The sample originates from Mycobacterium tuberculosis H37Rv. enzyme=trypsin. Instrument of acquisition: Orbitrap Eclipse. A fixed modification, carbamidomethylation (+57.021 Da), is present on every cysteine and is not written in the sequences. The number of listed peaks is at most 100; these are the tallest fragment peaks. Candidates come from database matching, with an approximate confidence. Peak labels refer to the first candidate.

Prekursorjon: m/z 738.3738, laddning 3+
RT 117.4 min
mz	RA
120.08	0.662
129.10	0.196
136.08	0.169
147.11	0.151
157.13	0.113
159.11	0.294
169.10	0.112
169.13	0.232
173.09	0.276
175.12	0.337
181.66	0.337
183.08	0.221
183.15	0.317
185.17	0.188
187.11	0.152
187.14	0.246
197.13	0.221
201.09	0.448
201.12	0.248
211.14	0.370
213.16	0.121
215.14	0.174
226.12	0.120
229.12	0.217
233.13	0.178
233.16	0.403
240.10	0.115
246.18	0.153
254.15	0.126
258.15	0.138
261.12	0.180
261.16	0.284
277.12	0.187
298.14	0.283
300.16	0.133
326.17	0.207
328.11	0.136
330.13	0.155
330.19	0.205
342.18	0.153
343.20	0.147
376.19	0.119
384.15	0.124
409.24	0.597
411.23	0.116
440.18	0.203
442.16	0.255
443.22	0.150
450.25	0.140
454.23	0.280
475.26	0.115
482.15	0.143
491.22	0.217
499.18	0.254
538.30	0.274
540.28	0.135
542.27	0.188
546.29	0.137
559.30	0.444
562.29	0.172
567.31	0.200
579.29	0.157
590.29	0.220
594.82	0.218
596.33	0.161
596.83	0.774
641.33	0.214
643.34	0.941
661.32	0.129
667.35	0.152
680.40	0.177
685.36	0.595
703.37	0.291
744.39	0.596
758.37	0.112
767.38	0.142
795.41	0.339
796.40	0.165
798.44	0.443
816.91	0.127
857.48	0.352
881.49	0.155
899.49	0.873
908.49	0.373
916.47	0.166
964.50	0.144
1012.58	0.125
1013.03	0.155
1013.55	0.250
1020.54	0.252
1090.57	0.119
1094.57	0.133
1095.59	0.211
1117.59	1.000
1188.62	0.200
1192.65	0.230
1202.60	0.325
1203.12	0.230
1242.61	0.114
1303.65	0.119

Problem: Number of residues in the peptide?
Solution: 19 residues long.

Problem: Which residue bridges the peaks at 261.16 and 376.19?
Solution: It works out to 115.03, which fits aspartate (D) (residue mass 115.03).

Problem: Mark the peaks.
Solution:
- imm(F), 120.08
- y1-18, 129.10
- imm(Y), 136.08
- y1, 147.11
- a2, 233.16
- y2, 246.18
- b2, 261.16
- int(DDV), 330.13
- b3, 376.19
- int(GPND), 384.15
- y3, 409.24
- int(FEY), 440.18
- int(PNDD), 442.16
- int(LDDV), 443.22
- y7^2, 450.25
- b4, 491.22
- y4, 538.30
- a5, 562.29
- b5, 590.29
- y5-18, 667.35
- y5, 685.36
- b6, 703.37
- y6, 798.44
- y7-18, 881.49
- y7, 899.49
- y8, 1012.58
- y10, 1242.61

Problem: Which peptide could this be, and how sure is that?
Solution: {"FLDDVLGPNDDITLFEYVK": "99%"}
Probable second peptide in the scan: EAVPLMPVEQLLVETDAPYLTPHPHR (4+, m/z 738.89): y1 175.12, b2 201.09, b3 300.16, y4 546.29, b6 641.33, y5 643.34, y6 744.39, y7 857.48, y8 1020.54, y9 1117.59, y11 1303.65